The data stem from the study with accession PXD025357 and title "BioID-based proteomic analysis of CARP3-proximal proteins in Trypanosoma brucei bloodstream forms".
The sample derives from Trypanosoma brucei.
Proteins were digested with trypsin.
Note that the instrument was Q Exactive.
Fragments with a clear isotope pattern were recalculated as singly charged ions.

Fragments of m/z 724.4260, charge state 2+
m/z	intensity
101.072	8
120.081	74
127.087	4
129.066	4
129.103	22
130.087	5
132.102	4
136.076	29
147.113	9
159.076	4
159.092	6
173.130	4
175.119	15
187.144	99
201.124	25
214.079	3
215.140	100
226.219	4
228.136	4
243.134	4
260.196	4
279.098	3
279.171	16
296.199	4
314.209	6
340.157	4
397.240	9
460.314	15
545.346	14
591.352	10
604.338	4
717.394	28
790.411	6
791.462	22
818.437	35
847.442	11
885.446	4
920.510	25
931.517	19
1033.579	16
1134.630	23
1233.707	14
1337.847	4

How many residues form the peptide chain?
The peptide has 13 residues.

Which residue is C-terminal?
K = lysine.

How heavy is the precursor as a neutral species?
1446.837 Da, i.e. (m/z − 1.00728) × 2.

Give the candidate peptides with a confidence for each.
TLVTLESLMSLLK [0.99]

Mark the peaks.
y1-18 at 129.103, y1-17 at 130.087, y1 at 147.113, int(VT-28) at 173.130, a2 at 187.144, int(VT) at 201.124, b2 at 215.140, int(LE) at 243.134, y2 at 260.196, b3-18 at 296.199, b3 at 314.209, b4-18 at 397.240, y4 at 460.314, y5 at 591.352, y7 at 791.462, y8 at 920.510, y9 at 1033.579, y10 at 1134.630, y11 at 1233.707

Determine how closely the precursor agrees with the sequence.
The theoretical m/z is 724.4257, which gives an error of +0.5 ppm.

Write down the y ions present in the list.
y1, y2, y4, y5, y7, y8, y9, y10 and y11.